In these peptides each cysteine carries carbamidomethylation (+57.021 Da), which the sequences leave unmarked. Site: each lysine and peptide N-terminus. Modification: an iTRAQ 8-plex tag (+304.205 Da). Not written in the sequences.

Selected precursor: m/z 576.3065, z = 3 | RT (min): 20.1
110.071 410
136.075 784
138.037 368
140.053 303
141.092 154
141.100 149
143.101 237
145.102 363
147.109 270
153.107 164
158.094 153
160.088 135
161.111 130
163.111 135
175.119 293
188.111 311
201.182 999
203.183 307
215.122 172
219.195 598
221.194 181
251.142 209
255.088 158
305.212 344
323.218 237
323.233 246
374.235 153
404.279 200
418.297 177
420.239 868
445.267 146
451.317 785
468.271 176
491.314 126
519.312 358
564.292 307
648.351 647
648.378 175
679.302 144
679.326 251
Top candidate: DVEISTVDGFQGR (99%)
Modified residues: only the fixed ones; Precursor mass error: +7.9 ppm; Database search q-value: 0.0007; Stretches of unproven order: I4-V7, G9-G12
Peak annotations: 158.09 -> y1-NH3, 175.12 -> y1, 305.21 -> intact tag, 420.24 -> b1, 491.31 -> a2, 519.31 -> b2, 564.29 -> y5, 648.35 -> b3, 679.33 -> y6

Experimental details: Sample organism: Arachis hypogaea. Sample details: run type: fraction series; material: shell; extract: high-pH reversed-phase peptide fraction; itraq channels: mixed treatment conditions. Proteolytic enzyme: trypsin. Recorded on TripleTOF 5600.